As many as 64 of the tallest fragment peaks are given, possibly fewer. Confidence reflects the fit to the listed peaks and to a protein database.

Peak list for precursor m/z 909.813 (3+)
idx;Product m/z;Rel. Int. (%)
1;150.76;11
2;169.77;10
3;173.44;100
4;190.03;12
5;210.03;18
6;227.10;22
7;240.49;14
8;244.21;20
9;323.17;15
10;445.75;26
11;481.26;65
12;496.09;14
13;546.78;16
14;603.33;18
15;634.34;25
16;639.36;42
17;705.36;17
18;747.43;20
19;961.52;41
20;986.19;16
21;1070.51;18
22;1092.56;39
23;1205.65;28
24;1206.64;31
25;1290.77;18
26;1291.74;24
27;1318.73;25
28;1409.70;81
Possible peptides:
1) RGPGGTLPGPAMLIPELC(cam)YLTGLTDK	90%
Elemental formula: C121H199N31O36S2
Calculated mass: 2726.4135 Da
Intensity explained: 67%
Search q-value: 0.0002
From protein: Piwi-like protein 1 (Piwil1, Q9JMB7)
Residues: 371-396
Observed mass: 2726.417 Da
Order taken from the database: R1-L7, P8-P10, P15-L17, C18-Y19, T21-K26
Fragment assignments: 227.10: internal-PE, 323.17: internal-PGPA, 445.75: b10^2+, 481.26: b11^2+, 546.78: b12^2+, 603.33: b13^2+, 634.34: y6, 639.36: b7, 705.36: y12^2+, 747.43: y7, 961.52: b11, 1070.51: y9, 1092.56: b12, 1205.65: b13, 1206.64: b13 iso1, 1318.73: b14, 1409.70: y12

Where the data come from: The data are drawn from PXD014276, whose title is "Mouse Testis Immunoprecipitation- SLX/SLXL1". Taxon: Mus musculus. The proteins had been digested by trypsin. Fragmented using HCD.